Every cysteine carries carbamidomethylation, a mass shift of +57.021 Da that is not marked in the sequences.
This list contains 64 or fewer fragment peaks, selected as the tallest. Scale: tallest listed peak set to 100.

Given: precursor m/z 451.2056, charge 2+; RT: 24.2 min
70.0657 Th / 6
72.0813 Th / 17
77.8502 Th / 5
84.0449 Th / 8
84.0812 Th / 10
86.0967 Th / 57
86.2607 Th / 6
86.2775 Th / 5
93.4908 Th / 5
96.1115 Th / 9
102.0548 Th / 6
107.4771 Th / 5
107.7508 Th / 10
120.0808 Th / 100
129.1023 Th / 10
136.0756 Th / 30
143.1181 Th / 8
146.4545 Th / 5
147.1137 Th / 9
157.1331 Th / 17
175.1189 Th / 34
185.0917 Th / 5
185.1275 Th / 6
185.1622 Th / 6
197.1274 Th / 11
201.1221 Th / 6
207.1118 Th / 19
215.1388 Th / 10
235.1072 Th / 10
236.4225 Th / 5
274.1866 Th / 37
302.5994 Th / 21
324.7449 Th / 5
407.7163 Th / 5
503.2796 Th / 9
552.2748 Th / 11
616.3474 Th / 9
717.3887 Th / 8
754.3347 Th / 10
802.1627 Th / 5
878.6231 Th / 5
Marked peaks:
72.08	imm V
120.08	imm F
136.08	imm Y
175.12	y1
207.11	a2
235.11	b2
274.19	y2
552.27	y4
754.33	y6
Candidates, best first:
1. FSDYDVR (confidence 98%)
Modifications: none
Share of listed intensity explained: 47%
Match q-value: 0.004
Protein match: Casein kinase II subunit alpha (ASPBRDRAFT_30035, A0A1L9UIW5)
Location: 121-127
Protein's organism: Aspergillus brasiliensis
Order not shown by the fragments: Y4-D5

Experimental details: The material is from Aspergillus brasiliensis CBS 101740. The sample: strain: CBS 101740; material: conidia; treatment: untreated control; dose: 0 J/cm2. Digest: trypsin. Measured on Q Exactive HF.